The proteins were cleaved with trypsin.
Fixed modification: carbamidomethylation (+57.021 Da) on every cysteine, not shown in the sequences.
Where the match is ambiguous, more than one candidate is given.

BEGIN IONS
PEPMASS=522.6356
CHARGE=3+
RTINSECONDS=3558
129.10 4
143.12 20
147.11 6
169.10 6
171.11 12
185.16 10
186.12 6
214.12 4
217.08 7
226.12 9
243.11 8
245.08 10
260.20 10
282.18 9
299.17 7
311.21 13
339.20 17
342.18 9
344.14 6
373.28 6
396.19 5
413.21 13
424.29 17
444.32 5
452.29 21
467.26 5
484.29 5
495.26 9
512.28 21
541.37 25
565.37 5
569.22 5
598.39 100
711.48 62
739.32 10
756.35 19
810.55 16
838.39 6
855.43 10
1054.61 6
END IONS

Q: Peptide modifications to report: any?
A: Yes, as follows: deamidation on N6.

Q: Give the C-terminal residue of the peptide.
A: K, lysine.

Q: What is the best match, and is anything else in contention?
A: AVQNVN(+0.98)EVIGPALIK [very likely, 90%]

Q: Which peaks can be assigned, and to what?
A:
129.10 y1-H2O+
143.12 a2+
147.11 y1+
169.10 int. PA
171.11 b2+
186.12 int. NV-CO
214.12 int. NV
217.08 int. N(+0.98)E-CO
226.12 int. GPA
243.11 int. QN
245.08 int. N(+0.98)E
260.20 y2+
282.18 int. PAL
299.17 b3+
339.20 int. IGPA
342.18 int. VQN
344.14 int. VN(+0.98)E
373.28 y3+
396.19 b4-NH3+
413.21 b4+
444.32 y4+
484.29 a5+
495.26 b5-NH3+
512.28 b5+
541.37 y5+
598.39 y6+
711.48 y7+
739.32 b7-NH3+
756.35 b7+
810.55 y8+
838.39 b8-NH3+
855.43 b8+
1054.61 y10+

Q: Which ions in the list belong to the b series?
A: b2, b3, b4, b5, b7 and b8.

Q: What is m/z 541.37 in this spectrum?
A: The ion observed at m/z 541.37 is y5+. It represents the last 5 residues (PALIK), charge 1+.

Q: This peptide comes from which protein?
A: Enolase (SMACR_00379, A0A8S8ZQ61), residues 65 to 79.